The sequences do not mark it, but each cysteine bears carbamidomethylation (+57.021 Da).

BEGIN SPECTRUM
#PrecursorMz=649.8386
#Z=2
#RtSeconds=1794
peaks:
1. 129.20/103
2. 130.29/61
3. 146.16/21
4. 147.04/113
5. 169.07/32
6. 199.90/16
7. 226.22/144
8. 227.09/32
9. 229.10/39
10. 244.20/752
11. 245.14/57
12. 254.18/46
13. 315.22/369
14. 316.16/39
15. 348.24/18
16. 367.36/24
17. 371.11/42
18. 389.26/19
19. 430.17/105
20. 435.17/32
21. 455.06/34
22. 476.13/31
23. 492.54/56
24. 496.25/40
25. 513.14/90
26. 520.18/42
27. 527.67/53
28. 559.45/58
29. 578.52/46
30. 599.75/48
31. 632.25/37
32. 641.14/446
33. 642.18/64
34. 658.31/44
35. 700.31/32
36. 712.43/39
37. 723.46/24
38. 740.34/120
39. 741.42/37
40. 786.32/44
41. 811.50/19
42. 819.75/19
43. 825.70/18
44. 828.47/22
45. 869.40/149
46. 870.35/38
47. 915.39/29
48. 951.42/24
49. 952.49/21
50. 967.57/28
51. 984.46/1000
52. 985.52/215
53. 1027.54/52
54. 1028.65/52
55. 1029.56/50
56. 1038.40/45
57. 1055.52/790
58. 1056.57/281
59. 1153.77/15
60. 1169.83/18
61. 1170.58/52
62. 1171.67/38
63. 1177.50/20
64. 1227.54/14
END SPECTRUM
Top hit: NRLEQVEDAPK
Match probability: 99%
Modified residues: none
Elemental formula: C54H91N17O20
Monoisotopic mass: 1297.6626 Da
Intensity explained: 80%
Bond coverage: 8 of 10
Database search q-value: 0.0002
From protein: Apolipoprotein B-100 (apoba, A0A8N7T7N7)
Location: 741-751
Residues the ladder does not order: N1-L3
Fragment annotation: 147.04 (y(1)), 244.20 (y(2)), 315.22 (y(3)), 430.17 (y(4)), 658.31 (y(6)), 786.32 (y(7)), 915.39 (y(8)), 513.14 (b(4)), 740.34 (b(6)), 869.40 (b(7)), 984.46 (b(8)), 1055.52 (b(9)), 129.20 (y(1)-H2O), 226.22 (y(2)-H2O), 254.18 (b(2)-NH3), 496.25 (b(4)-NH3), 723.46 (b(6)-NH3), 967.57 (b(8)-NH3), 1038.40 (b(9)-NH3), 712.43 (a(6)), 1027.54 (a(9)), 641.14 (prec-H2O++), 741.42 (b(6) 13C), 870.35 (b(7) 13C), 985.52 (b(8) 13C), 1056.57 (b(9) 13C)

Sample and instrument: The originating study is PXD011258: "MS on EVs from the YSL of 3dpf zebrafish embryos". Taxon: Danio rerio. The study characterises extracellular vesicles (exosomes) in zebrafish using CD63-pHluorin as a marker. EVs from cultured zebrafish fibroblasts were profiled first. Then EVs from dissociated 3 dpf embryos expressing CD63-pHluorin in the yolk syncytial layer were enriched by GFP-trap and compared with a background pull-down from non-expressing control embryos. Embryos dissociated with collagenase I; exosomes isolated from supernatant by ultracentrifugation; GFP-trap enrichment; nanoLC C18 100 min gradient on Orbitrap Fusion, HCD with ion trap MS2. Recorded for this sample: material: extracellular vesicles. Proteins were cut into peptides with trypsin. These are HCD spectra acquired on LTQ Orbitrap. The fragment scans are low resolution (about ±0.5 m/z).